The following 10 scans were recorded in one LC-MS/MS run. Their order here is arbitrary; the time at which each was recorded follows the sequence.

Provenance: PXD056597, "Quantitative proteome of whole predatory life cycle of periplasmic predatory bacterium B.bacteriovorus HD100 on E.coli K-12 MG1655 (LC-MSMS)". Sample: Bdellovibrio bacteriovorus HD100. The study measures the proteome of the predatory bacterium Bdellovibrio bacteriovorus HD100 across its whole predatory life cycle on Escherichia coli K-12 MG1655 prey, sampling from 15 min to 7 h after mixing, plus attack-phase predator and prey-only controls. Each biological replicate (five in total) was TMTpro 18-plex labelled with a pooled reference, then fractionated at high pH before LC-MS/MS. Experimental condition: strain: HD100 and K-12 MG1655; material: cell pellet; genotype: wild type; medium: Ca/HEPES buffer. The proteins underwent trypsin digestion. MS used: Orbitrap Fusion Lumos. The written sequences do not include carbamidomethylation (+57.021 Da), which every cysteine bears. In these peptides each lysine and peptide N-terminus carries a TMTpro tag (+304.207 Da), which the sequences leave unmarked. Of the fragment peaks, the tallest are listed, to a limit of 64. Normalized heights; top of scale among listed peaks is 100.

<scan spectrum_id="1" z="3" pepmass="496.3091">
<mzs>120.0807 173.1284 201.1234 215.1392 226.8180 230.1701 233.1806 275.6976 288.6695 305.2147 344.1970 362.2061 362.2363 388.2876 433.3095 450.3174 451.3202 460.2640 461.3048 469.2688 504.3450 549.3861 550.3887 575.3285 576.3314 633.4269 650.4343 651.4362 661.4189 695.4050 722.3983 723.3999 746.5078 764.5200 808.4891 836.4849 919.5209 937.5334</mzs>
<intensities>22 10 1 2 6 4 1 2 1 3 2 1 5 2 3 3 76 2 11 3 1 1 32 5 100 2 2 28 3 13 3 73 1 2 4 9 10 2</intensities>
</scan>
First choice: GVDFLTVK
Confidence: 0.99
Next best: n/a
Matched peaks: b3 (576.3314); y1 (451.3202); b4 (723.3999); y2 (550.3887); y3 (651.4362); F immonium (120.0807); a4 (695.4050); b2 (461.3048); b6-H2O (919.5209); internal-TV-CO (173.1284); b5 (836.4849); b1 (362.2363); a5 (808.4891); whole tag (305.2147); a2 (433.3095); y2^2 (275.6976); b6 (937.5334); internal-LT (215.1392); y3-H2O (633.4269); y4 (764.5200); internal-FLT-H2O (344.1970); y4-H2O (746.5078); internal-TV (201.1234); internal-FLT (362.2061)
Elution time: 77.1 minutes

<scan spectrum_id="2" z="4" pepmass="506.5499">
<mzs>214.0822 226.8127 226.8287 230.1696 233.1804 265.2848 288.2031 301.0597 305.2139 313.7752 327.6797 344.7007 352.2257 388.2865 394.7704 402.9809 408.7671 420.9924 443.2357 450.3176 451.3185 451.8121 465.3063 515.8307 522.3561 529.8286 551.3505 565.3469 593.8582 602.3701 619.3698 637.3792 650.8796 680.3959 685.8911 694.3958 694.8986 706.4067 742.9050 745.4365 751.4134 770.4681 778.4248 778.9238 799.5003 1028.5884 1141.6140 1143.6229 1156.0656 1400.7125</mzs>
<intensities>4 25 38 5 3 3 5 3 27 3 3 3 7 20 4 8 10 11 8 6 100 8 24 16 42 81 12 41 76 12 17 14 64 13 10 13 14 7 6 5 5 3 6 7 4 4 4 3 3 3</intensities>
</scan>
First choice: LRELIEAGNSNAK
Confidence: 0.99
Next best: n/a
Matched peaks: y1 (451.3185); b6^2 (529.8286); b8^2 (593.8582); b9^2 (650.8796); y2 (522.3561); b7^2 (565.3469); whole tag (305.2139); b5^2 (465.3063); y3-NH3 (619.3698); b10^2 M+1 (694.8986); b10^2 (694.3958); b4^2 (408.7671); b3^2 (352.2257); b12-NH3^2 M+1 (778.9238); y4-NH3 (706.4067); b11-NH3^2 (742.9050); b12-NH3^2 (778.4248); b11^2 (751.4134); b4-NH3 (799.5003)
Elution time: 63.9 minutes

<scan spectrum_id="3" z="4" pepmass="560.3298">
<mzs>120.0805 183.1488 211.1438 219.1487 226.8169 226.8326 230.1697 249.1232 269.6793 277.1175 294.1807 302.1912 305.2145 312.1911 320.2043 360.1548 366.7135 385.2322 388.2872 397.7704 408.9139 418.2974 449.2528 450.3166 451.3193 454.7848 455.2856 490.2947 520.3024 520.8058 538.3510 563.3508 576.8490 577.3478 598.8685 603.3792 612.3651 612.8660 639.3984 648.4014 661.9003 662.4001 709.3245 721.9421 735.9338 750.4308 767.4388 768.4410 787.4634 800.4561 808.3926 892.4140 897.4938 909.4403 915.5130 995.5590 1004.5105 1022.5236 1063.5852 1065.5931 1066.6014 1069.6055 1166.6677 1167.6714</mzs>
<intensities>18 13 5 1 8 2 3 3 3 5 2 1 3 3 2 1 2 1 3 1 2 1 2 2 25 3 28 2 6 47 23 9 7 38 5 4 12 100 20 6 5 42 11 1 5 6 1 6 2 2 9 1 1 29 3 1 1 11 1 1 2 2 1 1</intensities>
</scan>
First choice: GKDMIAVFETSK
Confidence: 0.99
Next best: n/a
Matched peaks: b6^2 (612.8660); b4^2 (520.8058); b7^2 (662.4001); b5^2 (577.3478); b3^2 (455.2856); y1 (451.3193); y2 (538.3510); y3 (639.3984); F immonium (120.0805); y4-H2O (750.4308); y4 (768.4410); internal-FE (277.1175); b8^2 (735.9338); internal-FE-CO (249.1232); y5 (915.5130); y2^2 (269.6793); whole tag (305.2145); y5-H2O^2 (449.2528); b9^2 (800.4561); y3^2 (320.2043); y5-H2O (897.4938); b2^2 (397.7704)
Elution time: 75.9 minutes

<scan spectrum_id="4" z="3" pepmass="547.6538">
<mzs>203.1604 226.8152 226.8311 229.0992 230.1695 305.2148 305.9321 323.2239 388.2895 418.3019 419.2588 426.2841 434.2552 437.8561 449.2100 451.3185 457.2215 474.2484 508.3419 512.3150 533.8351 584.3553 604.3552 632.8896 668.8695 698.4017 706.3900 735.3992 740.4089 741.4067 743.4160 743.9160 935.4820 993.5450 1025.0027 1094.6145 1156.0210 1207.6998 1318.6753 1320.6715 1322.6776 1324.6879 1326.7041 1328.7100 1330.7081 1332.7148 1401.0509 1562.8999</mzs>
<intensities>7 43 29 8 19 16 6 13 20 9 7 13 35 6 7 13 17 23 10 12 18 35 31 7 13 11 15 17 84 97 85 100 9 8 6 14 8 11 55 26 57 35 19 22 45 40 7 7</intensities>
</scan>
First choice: ELGMKPMAR
Confidence: 0.99
Next best: n/a
Matched peaks: b5^2 (584.3553); b1 (434.2552); b3 (604.3552); y4 (474.2484); b4 (735.3992); y4-NH3 (457.2215); whole tag (305.2148); y7 (1094.6145); y8 (1207.6998); b7^2 (698.4017); b6^2 (632.8896)
Elution time: 53.6 minutes

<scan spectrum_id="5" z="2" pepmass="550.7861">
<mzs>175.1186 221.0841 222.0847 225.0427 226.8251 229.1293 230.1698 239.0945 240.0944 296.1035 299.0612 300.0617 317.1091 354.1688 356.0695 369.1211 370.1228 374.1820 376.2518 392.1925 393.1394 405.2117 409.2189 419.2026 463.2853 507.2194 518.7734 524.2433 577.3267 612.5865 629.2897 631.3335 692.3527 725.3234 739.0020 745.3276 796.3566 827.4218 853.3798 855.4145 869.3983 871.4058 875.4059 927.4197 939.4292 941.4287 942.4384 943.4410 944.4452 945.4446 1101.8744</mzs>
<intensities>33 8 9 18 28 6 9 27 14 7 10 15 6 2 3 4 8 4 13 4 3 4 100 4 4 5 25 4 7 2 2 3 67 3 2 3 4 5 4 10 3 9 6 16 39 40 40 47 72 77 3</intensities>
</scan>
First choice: ASNDYAR
Confidence: 0.99
Next best: n/a
Matched peaks: y3 (409.2189); b4 (692.3527); y1 (175.1186); b1 (376.2518); b5 (855.4145); b3 (577.3267); y2-NH3 (229.1293); internal-SND (317.1091); a5 (827.4218); y4-NH3 (507.2194); y3-NH3 (392.1925); y4 (524.2433); b2 (463.2853); internal-NDY (393.1394); y6 (725.3234)
Elution time: 26.8 minutes

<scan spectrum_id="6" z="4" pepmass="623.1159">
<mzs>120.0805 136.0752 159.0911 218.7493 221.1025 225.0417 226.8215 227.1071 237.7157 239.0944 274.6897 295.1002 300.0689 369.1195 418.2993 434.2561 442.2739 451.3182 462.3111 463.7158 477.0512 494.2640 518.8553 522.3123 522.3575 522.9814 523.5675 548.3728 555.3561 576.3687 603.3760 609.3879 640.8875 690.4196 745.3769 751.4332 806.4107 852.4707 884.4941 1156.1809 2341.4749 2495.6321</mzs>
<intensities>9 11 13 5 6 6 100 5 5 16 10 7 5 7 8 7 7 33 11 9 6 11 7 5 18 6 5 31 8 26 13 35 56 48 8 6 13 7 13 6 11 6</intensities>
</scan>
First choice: KSVIDEVWSDLSAK
Confidence: 0.99
Next best: n/a
Matched peaks: b6^2 (640.8875); b7^2 (690.4196); y3 (609.3879); y1 (451.3182); b5^2 (576.3687); y2 (522.3575); b10^2 (884.4941); W immonium (159.0911); b3^2 (462.3111); b4^2 (518.8553)
Elution time: 88.4 minutes

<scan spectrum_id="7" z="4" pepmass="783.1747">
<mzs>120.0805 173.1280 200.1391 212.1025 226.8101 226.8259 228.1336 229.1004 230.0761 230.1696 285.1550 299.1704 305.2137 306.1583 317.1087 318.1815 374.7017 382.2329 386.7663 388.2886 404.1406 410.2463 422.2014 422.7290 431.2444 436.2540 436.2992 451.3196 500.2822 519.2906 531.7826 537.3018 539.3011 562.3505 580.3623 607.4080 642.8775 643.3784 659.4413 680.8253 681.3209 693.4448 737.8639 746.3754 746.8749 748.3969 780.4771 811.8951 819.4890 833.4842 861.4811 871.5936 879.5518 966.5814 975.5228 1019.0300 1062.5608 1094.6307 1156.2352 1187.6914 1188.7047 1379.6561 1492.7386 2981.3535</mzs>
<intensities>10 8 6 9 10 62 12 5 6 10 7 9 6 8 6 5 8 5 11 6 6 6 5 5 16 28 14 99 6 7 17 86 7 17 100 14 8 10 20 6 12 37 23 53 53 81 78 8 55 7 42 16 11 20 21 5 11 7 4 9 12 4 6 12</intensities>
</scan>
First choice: MTPNLNSSDNLFVANLQSVSLEK
Confidence: 0.99
Next best: n/a
Matched peaks: y2 (580.3623); y1 (451.3196); b2 (537.3018); b4 (748.3969); y4 (780.4771); b5 (861.4811); y3 (693.4448); b1 (436.2540); b6 (975.5228); y6 (966.5814); y2-H2O (562.3505); internal-NL (228.1336); b7 (1062.5608); y5 (879.5518); F immonium (120.0805); internal-PN (212.1025); internal-ANL (299.1704); a5 (833.4842); b2-H2O (519.2906); internal-VAN (285.1550); y7 (1094.6307); internal-SDN (317.1087); whole tag (305.2137); internal-NL-CO (200.1391); internal-DN (230.0761); internal-NSSD (404.1406); y4-NH3^2 (382.2329); internal-FVA (318.1815)
Apparently also in the isolation window: GALLLVSDNPMIPDGVK, charge 3, m/z 783.12; its peaks: y3 (607.4080); b4 (659.4413); y5 (819.4890); b6 (871.5936); b9 (1187.6914)
Elution time: 87.7 minutes

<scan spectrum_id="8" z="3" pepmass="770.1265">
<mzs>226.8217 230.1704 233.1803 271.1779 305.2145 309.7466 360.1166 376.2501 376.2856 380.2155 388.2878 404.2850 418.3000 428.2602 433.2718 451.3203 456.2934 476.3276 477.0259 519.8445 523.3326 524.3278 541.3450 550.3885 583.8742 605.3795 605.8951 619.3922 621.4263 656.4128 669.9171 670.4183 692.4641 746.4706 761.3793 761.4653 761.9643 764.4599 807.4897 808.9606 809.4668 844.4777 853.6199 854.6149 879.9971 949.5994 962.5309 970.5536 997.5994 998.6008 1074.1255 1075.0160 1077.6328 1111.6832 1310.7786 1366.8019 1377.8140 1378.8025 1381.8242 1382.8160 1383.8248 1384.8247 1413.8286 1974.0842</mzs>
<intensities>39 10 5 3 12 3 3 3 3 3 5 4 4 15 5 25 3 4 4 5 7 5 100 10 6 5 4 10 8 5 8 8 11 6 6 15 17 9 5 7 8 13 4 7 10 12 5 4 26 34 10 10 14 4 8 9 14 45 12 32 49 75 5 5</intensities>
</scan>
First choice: IKTSQATYDAAVK
Confidence: 0.99
Next best: n/a
Matched peaks: y1 (451.3203); b10^2 (844.4777); whole tag (305.2145); y4 (692.4641); b6^2 (619.3922); y2 (550.3885); b11^2 (879.9971); p-NH3^3 (764.4599); b9^2 M+1 (809.4668); b7^2 M+1 (670.4183); y3 (621.4263); b7^2 (669.9171); b9^2 (808.9606); b5^2 (583.8742); y5 (807.4897); b4^2 (519.8445); b3^2 (476.3276); y6 (970.5536); b1 (418.3000)
Elution time: 54.9 minutes

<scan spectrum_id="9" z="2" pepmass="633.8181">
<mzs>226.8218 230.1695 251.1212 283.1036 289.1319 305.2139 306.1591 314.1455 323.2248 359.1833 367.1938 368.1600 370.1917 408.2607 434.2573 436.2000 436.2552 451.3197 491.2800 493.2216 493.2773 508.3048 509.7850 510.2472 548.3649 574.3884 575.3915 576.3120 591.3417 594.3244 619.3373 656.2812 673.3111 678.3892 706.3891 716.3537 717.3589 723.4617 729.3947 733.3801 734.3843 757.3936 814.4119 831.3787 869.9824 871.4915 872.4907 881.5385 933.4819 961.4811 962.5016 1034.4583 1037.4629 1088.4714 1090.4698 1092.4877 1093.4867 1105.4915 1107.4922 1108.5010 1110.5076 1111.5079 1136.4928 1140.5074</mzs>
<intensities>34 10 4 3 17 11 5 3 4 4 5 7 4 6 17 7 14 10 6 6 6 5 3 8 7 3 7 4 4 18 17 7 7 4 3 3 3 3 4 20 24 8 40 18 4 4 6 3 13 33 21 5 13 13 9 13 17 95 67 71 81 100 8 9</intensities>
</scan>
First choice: MGTYGFMR
Confidence: 0.99
Next best: n/a
Matched peaks: b5 (814.4119); b6 (961.4811); b3 (594.3244); y7 (831.3787); y2-NH3 (289.1319); b1 (436.2552); a6 (933.4819); whole tag (305.2139); y4 (510.2472); b4 (757.3936); y5 (673.3111); y3-NH3 (436.2000); internal-YGF (368.1600); y5-NH3 (656.2812); b2 (493.2773); a1 (408.2607); y4-NH3 (493.2216); y2 (306.1591); a4 (729.3947); b3-H2O (576.3120)
Elution time: 64.5 minutes

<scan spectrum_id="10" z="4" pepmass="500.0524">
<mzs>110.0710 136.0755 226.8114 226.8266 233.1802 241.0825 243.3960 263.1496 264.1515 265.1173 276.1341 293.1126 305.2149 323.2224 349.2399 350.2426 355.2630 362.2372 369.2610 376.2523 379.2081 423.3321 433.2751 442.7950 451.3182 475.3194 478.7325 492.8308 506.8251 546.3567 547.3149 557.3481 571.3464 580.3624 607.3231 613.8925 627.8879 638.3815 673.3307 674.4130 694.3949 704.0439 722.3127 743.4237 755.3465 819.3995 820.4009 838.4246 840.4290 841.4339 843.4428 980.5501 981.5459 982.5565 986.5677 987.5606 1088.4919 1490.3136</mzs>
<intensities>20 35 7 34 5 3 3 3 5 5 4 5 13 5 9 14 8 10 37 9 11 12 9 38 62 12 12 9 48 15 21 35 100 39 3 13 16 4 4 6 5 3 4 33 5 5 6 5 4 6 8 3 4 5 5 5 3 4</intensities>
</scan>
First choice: KFQEIYEK
Confidence: 0.99
Next best: n/a
Matched peaks: b4^2 (571.3464); y1 (451.3182); b3^2 (506.8251); y2 (580.3624); b2^2 (442.7950); b1^2 (369.2610); Y immonium (136.0755); y3 (743.4237); b5^2 (627.8879); whole tag (305.2149); internal-YE (293.1126); internal-YE-CO (265.1173); internal-FQ (276.1341)
Elution time: 61.8 minutes